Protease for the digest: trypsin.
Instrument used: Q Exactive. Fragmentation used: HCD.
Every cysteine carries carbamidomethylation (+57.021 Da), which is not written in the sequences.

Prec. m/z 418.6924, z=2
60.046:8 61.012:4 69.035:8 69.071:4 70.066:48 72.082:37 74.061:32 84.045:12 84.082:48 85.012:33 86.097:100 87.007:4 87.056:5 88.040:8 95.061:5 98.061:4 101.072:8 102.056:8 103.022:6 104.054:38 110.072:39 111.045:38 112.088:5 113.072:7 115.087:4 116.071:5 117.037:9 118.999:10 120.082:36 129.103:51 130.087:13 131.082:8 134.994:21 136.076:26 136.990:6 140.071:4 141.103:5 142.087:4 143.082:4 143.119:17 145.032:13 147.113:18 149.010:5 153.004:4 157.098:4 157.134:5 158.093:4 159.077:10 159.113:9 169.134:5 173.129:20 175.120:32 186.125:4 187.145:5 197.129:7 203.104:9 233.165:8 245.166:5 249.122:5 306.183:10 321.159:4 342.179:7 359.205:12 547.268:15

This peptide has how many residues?
8 residues.

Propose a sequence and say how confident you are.
TGMGMPSR, very strong

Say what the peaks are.
imm S 60.046; imm P 70.066; a1 74.061; imm M 104.054; imm R-17 112.088; a2 131.082; y1-17 158.093; b2 159.077; y1 175.120; y3-17 342.179; y3 359.205; y5 547.268